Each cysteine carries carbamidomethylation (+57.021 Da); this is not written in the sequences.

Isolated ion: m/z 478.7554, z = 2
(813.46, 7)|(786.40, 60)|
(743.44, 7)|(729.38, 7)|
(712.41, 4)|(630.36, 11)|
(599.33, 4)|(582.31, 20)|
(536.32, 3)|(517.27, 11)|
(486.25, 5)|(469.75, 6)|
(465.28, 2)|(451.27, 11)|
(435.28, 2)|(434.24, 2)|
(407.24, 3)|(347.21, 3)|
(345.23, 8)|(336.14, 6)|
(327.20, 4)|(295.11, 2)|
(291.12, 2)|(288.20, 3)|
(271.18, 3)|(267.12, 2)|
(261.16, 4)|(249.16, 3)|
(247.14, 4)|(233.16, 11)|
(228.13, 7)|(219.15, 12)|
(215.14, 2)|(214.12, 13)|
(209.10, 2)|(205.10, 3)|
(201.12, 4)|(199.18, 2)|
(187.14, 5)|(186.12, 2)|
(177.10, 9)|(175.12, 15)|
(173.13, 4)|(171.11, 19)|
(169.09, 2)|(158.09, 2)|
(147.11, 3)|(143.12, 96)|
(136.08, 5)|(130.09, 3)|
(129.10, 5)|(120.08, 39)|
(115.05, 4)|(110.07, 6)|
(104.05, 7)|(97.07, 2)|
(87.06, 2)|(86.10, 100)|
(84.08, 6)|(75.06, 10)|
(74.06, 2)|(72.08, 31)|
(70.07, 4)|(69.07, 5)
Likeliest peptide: GIGFMYIR (prob. 99%)
Molecular formula: C45H69N11O10S
Precursor mass error: +1.3 ppm
Protein match: Cysteine desulfurase IscS (nifS, B0MA19)
Species: Anaerostipes caccae
Observed mass: 955.496 Da
Stretches of unproven order: G1-I2
Peak labels: L/I immonium at 86.10, M immonium at 104.05, F immonium at 120.08, Y immonium at 136.08, a2 at 143.12, y1-NH3 at 158.09, b2 at 171.11, y1 at 175.12, internal GF-CO at 177.10, internal GF at 205.10, b3 at 228.13, internal MY-CO at 267.12, y2-NH3 at 271.18, y2 at 288.20, internal MY at 295.11, internal GFM at 336.14, y3-NH3 at 434.24, y3 at 451.27, parent-H2O++ at 469.75, y4 at 582.31, y5 at 729.38, y6 at 786.40

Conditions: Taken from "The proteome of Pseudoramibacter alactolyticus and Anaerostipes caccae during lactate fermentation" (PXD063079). Species in the dataset: Anaerostipes caccae and Pseudoramibacter alactolyticus. Recorded for this sample: material: cells; time: mid-exponential phase. Protease: trypsin. Instrument and fragmentation method: Q Exactive, HCD.